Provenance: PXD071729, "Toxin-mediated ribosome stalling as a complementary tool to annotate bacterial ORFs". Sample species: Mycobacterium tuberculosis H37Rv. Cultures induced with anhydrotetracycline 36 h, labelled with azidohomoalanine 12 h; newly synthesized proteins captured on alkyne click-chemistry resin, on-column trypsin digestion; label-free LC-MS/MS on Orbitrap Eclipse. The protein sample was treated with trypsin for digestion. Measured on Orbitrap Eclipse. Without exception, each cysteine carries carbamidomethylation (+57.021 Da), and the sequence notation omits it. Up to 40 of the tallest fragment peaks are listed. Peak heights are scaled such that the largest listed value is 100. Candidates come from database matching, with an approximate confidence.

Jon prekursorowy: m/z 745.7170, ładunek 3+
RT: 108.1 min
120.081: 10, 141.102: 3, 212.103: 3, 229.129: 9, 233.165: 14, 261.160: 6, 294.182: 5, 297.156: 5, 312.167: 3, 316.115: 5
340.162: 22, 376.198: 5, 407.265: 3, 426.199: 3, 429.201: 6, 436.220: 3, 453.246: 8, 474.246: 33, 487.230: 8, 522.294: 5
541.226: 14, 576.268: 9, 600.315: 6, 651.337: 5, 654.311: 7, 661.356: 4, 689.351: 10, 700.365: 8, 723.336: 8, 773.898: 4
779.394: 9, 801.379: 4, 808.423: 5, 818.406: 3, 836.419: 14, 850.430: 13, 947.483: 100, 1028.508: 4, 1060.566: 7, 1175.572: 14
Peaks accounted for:
m/z 294.182: y2+
m/z 407.265: y3+
m/z 522.294: y4+
m/z 651.337: y5+
m/z 779.394: y6+
m/z 850.430: y7+
m/z 947.483: y8+
m/z 474.246: y8++
m/z 1060.566: y9+
m/z 700.365: y13++
m/z 773.898: y14++
m/z 261.160: b2+
m/z 576.268: b5+
m/z 689.351: b6+
m/z 836.419: b7+
m/z 1175.572: b11+
m/z 818.406: b7-H2O+
m/z 233.165: a2+
m/z 661.356: a6+
m/z 808.423: a7+
m/z 212.103: internal-PGG
m/z 297.156: internal-PAQ
m/z 316.115: internal-GEE
m/z 340.162: internal-PGGQ
m/z 426.199: internal-PAQE
m/z 429.201: internal-IGEE
m/z 453.246: internal-PGGQL
m/z 541.226: internal-PAQED
m/z 654.311: internal-PAQEDI
m/z 120.081: imm F
Hits:
1) FIGEEIFPGGQLPAQEDIFK	0.99
Chemical formula: C105H155N23O31 | Intensity explained: 87% | Bonds covered: 12 of 19 | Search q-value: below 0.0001 | Protein: S-adenosylmethionine-dependent methyltransferase UmaA (umaA, Q6MX39) | Position in protein: 193-212 | Species: Mycobacterium tuberculosis | Neutral mass: 2234.129 Da